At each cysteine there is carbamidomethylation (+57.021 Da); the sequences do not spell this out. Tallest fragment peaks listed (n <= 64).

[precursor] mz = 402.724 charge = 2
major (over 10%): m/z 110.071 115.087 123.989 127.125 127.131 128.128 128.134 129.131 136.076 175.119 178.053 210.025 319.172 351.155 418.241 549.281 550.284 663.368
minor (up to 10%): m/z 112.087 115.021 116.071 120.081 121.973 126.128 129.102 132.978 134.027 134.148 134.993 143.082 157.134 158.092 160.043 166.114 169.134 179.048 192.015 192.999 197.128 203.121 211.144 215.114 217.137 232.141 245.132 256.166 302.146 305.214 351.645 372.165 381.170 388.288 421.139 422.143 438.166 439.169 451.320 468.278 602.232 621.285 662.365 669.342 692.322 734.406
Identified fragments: [(175.119, "y1 +R"), (232.141, "y2 +G"), (319.172, "y3 +S"), (418.241, "y4 +V"), (549.281, "y5 +M"), (662.365, "y6 +I"), (143.082, "b2 +AA"), (256.166, "b3 +I"), (158.092, "y1-NH3"), (215.114, "y2-NH3"), (302.146, "y3-NH3"), (115.087, "a2"), (112.087, "immonium R-NH3")]
Likeliest peptide: AAIMVSGR
Est. probability: 0.99
Chemical formula: C33H61N11O10S
Share of listed intensity explained: 22%
Source protein: ATP-binding cassette sub-family A member 6 (Abca6, Q8K441)
Protein positions: 1490-1497
Taxon: Mus musculus
Measured neutral mass: 803.433 Da
Residues whose order the peaks leave open: none

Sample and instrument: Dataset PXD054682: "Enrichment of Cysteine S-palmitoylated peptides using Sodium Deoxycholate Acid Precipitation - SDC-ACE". The study's record names Acyrthosiphon pisum and Mus musculus. Sample details: material: tissue membrane protein fraction (pooled TMT mix of six tissues); tmt channels: kidney, heart, brain, liver, brown adipose tissue, white adipose tissue (2 replicates each), tissue mixture; extract: SDC-ACE enriched de-palmitoylated peptides; method: TMTpro labelling, high pH RP fractionation, Orbitrap Exploris 480, HCD; fraction: high pH fraction 03. Digestion protease: trypsin. Precursor fragmentation: HCD.